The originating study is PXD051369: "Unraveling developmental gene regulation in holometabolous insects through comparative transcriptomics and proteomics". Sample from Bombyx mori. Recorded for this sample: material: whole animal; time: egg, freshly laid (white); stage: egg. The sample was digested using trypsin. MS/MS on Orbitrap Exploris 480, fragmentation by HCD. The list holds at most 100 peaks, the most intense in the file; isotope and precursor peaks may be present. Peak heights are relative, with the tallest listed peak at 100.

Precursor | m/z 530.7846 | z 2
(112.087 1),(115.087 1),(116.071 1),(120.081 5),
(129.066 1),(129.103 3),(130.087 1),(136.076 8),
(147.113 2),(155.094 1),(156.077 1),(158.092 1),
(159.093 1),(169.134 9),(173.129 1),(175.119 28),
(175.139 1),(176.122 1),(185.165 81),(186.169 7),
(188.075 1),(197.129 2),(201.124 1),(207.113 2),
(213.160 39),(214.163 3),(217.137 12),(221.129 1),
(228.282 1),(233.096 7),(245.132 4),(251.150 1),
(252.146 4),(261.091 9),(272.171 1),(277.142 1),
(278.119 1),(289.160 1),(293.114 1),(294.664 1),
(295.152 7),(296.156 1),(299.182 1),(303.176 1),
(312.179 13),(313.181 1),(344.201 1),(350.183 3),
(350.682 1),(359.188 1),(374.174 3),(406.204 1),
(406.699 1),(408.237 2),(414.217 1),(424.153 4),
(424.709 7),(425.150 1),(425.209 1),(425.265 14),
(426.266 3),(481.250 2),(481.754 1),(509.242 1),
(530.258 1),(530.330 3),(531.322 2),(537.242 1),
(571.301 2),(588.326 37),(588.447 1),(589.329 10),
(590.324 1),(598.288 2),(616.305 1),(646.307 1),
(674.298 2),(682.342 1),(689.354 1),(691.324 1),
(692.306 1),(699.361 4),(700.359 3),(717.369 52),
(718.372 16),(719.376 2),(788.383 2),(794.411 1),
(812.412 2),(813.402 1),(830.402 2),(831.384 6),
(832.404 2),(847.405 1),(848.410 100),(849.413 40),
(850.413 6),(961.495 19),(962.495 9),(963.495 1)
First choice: VLMEYIHR
How sure: 0.99
Mods: none | Molecular formula: C48H77N13O12S | Calculated monoisotopic mass: 1059.5535 Da | Precursor mass error: +1.0 ppm | Explained intensity: 88% | Backbone bonds with an ion: 7 of 7 | Organism: Bombyx mori | Precursor neutral mass: 1059.555 Da | Stretches of unproven order: none
Peak assignments: 112.087 = imm R-NH3 | 136.076 = imm Y | 158.092 = y1-NH3 | 175.119 = y1 | 176.122 = y1 isotope | 185.165 = a2 | 186.169 = a2 isotope | 213.160 = b2 | 214.163 = b2 isotope | 217.137 = int LM-CO | 233.096 = int ME-CO | 245.132 = int LM | 251.150 = int IH | 261.091 = int ME | 293.114 = int EY | 294.664 = y4++ | 295.152 = y2-NH3 | 296.156 = y2-NH3 isotope | 312.179 = y2 | 313.181 = y2 isotope | 344.201 = b3 | 350.183 = y5-H2O++ | 350.682 = y5-H2O++ isotope | 359.188 = y5++ | 374.174 = int LME | 408.237 = y3-NH3 | 414.217 = int YIH | 424.153 = int MEY | 424.709 = y6++ | 425.209 = y6++ isotope | 425.265 = y3 | 426.266 = y3 isotope | 481.250 = y7++ | 481.754 = y7++ isotope | 537.242 = int LMEY | 571.301 = y4-NH3 | 588.326 = y4 | 589.329 = y4 isotope | 699.361 = y5-H2O | 700.359 = y5-H2O isotope | 717.369 = y5 | 718.372 = y5 isotope | 719.376 = y5 2nd isotope | 830.402 = y6-H2O | 831.384 = y6-NH3 | 848.410 = y6 | 849.413 = y6 isotope | 850.413 = y6 2nd isotope | 961.495 = y7 | 962.495 = y7 isotope | 963.495 = y7 2nd isotope